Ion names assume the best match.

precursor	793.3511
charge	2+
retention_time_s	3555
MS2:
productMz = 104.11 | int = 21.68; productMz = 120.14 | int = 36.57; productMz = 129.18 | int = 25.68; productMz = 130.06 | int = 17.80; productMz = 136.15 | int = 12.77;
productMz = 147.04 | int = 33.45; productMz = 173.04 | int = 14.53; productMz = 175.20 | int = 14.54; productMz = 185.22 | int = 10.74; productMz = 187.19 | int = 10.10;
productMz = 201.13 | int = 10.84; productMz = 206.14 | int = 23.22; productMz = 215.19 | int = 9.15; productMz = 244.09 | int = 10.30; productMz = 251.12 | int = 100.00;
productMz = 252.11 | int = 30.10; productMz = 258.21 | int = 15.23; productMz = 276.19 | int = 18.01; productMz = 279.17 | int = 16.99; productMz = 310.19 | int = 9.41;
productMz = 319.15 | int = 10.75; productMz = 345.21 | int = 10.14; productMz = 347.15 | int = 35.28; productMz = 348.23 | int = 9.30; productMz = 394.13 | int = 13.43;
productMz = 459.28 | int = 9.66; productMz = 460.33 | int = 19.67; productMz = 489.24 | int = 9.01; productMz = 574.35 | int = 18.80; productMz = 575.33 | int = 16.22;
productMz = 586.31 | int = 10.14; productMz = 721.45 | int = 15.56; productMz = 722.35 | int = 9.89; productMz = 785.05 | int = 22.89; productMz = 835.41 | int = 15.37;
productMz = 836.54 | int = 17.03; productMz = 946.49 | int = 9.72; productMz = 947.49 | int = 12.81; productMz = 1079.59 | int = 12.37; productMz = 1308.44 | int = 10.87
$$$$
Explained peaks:
y1 +K 147.04
y2 +E 276.19
y3 +A 347.15
y4 +L 460.33
y5 +N 574.35
y6 +F 721.45
y7 +N 835.41
b2 +MF 279.17
b3 +D 394.13
y1-H2O 129.18
y2-H2O 258.21
y8-NH3 946.49
a2 251.12
Imm-F 120.14
Suggested sequence: MFDNDQNFNLAEK - 99%
Modifications: none
Mass error: -0.1 ppm
Intensity explained: 51%
Protein match: Uncharacterized protein (SPN3US_0052, G5DEE5)
Taxon: Salmonella phage

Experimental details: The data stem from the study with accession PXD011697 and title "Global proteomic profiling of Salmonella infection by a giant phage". The sample was taken from Salmonella phage SPN3US. Conditions of this sample: material: cells; medium: M9CA medium with glucose. Digestion: trypsin. Acquisition was done on Orbitrap Fusion Lumos. MS2 resolution: low (0.5 m/z tolerance).